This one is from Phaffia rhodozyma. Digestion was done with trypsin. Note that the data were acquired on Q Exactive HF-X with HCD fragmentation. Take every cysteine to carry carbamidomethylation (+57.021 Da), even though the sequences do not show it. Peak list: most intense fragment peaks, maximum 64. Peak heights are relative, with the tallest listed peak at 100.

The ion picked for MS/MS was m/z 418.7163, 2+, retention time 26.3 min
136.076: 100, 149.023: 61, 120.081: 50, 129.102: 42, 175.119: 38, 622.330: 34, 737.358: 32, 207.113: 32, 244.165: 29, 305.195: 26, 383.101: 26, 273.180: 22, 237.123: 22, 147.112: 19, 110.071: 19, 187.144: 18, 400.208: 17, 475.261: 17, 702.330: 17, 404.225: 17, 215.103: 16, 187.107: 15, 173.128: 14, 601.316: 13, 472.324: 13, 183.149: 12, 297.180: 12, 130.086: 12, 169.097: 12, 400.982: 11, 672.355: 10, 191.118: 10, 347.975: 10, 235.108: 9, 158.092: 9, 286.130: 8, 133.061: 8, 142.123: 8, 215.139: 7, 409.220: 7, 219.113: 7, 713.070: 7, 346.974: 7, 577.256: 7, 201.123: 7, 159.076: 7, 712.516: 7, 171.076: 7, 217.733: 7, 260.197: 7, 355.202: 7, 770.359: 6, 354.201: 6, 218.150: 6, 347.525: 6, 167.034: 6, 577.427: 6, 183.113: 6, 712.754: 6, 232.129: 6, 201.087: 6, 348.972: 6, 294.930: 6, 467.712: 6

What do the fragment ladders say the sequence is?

Since the precursor at m/z 418.7163 has charge 2+, its neutral mass is 835.418 Da.

y ladder (C-terminus first), start = water + proton (19.018):
y1 175.119: +156.101 = R
y3 404.225: +229.106 = possibly Q + T
y4 475.261: +71.036 = A
y5 622.330: +147.069 = F
y6 737.358: +115.028 = D
Difference between MH+ and the last y ion: 99.07 = V

What the steps support is VDFA[229.106 Da]R; they leave the rest open.

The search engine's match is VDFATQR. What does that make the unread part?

TQ accounts for the 229.106 gap (calc. 229.106).
Calculated mass 835.419 Da; observed 835.418 Da.

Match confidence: secure, 99%
Explained peaks: [(120.081, "immonium F"), (158.092, "y1-17"), (175.119, "y1"), (187.107, "a2"), (215.103, "b2"), (404.225, "y3"), (475.261, "y4"), (622.330, "y5"), (737.358, "y6")]